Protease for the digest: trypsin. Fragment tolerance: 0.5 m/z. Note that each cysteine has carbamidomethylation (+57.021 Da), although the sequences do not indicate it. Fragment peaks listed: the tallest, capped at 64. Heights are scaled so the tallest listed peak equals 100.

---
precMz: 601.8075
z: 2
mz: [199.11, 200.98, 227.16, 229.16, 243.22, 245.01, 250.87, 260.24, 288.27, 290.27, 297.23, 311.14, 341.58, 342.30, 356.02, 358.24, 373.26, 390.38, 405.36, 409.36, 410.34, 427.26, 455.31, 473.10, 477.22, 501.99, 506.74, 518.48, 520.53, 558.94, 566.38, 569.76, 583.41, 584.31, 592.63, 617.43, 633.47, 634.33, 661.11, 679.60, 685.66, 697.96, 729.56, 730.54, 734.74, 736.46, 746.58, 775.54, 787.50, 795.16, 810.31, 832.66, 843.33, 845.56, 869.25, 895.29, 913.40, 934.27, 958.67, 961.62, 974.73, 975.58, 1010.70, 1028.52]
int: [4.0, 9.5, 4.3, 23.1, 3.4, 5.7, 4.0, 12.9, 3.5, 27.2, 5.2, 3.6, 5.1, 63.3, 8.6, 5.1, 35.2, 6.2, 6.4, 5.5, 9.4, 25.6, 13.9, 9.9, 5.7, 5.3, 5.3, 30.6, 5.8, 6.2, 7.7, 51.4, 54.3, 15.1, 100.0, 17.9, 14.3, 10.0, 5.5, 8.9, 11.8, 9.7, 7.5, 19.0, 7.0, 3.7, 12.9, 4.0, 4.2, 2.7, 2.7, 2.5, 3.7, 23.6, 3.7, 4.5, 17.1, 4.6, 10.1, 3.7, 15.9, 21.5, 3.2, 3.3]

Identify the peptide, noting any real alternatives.
M[Oxidation]PIDLVIDDR
Confidence: 99%

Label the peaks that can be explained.
227.16 → b2-H2O
290.27 → y2
358.24 → b3
405.36 → y3
455.31 → b4-H2O
518.48 → y4
592.63 → precursor-H2O(2+)
617.43 → y5
730.54 → y6
845.56 → y7
958.67 → y8
1010.70 → b9-H2O
1028.52 → b9

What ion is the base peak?
m/z: 592.63 | Ion: precursor-H2O(2+) | Description: the whole peptide after loss of water

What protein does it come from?
Homeobox protein Meis1 (MEIS1, O00470), residues 181 to 190.

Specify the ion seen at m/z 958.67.
The annotation at m/z 958.67 is y8, which stands for the last 8 residues (IDLVIDDR), charge 1+.

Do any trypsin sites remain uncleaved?
No.